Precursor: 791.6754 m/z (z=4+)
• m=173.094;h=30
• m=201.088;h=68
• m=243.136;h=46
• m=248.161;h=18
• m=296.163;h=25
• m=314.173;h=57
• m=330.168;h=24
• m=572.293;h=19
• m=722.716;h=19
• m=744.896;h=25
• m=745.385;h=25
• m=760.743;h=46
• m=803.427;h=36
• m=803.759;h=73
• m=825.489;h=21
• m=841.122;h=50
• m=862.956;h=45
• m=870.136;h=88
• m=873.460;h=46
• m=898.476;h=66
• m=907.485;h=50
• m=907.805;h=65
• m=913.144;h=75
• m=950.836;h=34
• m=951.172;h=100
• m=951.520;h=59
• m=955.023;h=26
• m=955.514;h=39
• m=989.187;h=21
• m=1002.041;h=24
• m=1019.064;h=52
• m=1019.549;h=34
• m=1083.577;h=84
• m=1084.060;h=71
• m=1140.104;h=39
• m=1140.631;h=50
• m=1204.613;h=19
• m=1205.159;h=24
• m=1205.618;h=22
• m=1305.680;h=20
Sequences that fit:
1. EALLESLEIEQLAHVSQEERQAVAELTK | 90%
Chemical formula: C136H227N37O49 | Calculated mass: 3162.6408 Da | Error: +10.0 ppm | Intensity explained: 66% | Bond coverage: 14 of 27 | Residues whose order the peaks leave open: E1-A2, H14-V15, S16-L26, T27-K28
What each peak is: 248.161 -> y2, 744.896 -> y13^2+, 862.956 -> y15^2+, 898.476 -> y16^2+, 955.023 -> y17^2+, 1019.064 -> y18^2+, 1083.577 -> y19^2+, 722.716 -> y19^3+, 1140.104 -> y20^2+, 1204.613 -> y21^2+, 803.427 -> y21^3+, 841.122 -> y22^3+, 870.136 -> y23^3+, 913.144 -> y24^3+, 950.836 -> y25^3+, 201.088 -> b2, 314.173 -> b3, 296.163 -> b3-18, 873.460 -> b16-17^2+, 173.094 -> a2, 243.136 -> int. LE, 330.168 -> int. LES, 803.759 -> y21^3+ isotope, 951.172 -> y25^3+ isotope

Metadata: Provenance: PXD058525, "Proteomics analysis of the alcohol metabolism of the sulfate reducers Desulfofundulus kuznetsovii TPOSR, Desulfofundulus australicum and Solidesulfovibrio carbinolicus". Experimental condition: material: cells; genotype: wild type; treatment: electron donor: ethanol; dose: 20 mM; medium: sulfate basal medium with cobalt and vitamin B12; time: mid-exponential phase. Enzymatic digestion was performed using trypsin. Setup: Orbitrap Exploris 480, HCD.